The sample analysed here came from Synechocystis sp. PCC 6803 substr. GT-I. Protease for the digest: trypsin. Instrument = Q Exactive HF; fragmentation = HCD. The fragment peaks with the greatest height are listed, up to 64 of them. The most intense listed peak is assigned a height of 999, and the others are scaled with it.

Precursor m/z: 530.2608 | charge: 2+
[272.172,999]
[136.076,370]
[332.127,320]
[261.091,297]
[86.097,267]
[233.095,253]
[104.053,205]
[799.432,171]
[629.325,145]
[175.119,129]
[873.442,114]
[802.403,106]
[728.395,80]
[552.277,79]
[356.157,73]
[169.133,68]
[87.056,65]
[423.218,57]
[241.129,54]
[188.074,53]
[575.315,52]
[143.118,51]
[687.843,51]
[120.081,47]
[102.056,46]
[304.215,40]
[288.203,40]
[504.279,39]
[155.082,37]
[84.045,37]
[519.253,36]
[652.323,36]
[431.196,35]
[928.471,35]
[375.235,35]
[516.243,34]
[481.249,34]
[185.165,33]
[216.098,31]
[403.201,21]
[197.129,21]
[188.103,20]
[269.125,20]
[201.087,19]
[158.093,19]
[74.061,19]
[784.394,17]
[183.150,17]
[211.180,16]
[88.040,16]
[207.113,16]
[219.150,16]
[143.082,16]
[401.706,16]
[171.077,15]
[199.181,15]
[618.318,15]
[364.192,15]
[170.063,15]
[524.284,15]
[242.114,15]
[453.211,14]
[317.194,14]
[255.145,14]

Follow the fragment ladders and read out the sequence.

In neutral form, the 2+ precursor at m/z 530.2608 has a mass of 1058.507 Da.

Reading the y ions from the C-terminus, with water plus a proton (19.018) as the start:
y1 175.119: +156.101 = R
y2 272.172: +97.053 = P
y4 516.243: +244.071 = a gap, perhaps D + E, or M(+15.99) + P
y5 629.325: +113.082 = L/I
y6 728.395: +99.070 = V
y7 799.432: +71.037 = A
y8 928.471: +129.039 = E
Interval from the last y ion to the full peptide (MH+): 131.04 = M

b series, reading in from the N-terminus, initial value a proton (1.007):
b2 261.091: +260.084 = a gap, perhaps E + M
b3 332.127: +71.036 = A
b4 431.196: +99.069 = V

These steps get as far as MEAVL{244.071}PR, leaving the gaps open. Read L as L or I.

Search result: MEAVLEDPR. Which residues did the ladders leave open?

ED accounts for the 244.071 gap (calc. 244.070).
The peptide's calculated mass is 1058.507 Da.

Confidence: 99%
Labelled peaks:
272.172	y2
332.127	b3
261.091	b2
86.097	imm(L/I)
233.095	a2
104.053	imm(M)
799.432	y7
629.325	y5
175.119	y1
728.395	y6
102.056	imm(E)
84.045	imm(E-H2O)
431.196	b4
928.471	y8
516.243	y4
403.201	a4
201.087	int EA
158.093	y1-NH3
88.040	imm(D)
255.145	y2-NH3